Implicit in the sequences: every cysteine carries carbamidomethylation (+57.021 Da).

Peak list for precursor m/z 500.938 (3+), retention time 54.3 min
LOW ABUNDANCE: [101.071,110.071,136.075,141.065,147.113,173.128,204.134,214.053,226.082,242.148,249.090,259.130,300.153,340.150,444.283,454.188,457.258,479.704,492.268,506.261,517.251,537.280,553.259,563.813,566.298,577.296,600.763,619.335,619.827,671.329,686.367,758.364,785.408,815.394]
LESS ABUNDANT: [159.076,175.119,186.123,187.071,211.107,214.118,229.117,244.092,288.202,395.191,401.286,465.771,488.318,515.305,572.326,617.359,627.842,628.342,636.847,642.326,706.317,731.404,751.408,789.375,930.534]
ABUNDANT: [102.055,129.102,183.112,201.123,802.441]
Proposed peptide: EVENVKANESLLR
Confidence: very high
Alternatives: none in contention
Modifications: none; Calculated monoisotopic mass: 1499.7944 Da; Measured neutral mass: 1499.792 Da; Stretches of unproven order: E1-V2
Assigned peaks: 175.119 y1 | 288.202 y2 | 401.286 y3 | 488.318 y4 | 617.359 y5 | 731.404 y6 | 802.441 y7 | 930.534 y8 | 465.771 y8++ | 515.305 y9++ | 572.326 y10++ | 636.847 y11++ | 229.117 b2 | 785.408 y7-NH3 | 457.258 y8-NH3++ | 563.813 y10-NH3++ | 627.842 y11-H2O++ | 211.107 b2-H2O | 340.150 b3-H2O | 454.188 b4-H2O | 553.259 b5-H2O | 102.055 a1 | 201.123 a2 | 186.123 int(NV-CO) | 214.118 int(NV) | 226.082 int(EN-H2O) | 244.092 int(EN) | 628.342 y11-H2O++ isotope

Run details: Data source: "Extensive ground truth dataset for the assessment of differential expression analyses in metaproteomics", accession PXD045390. For digestion, trypsin was used. How were the spectra acquired? On Orbitrap Exploris 480, using HCD.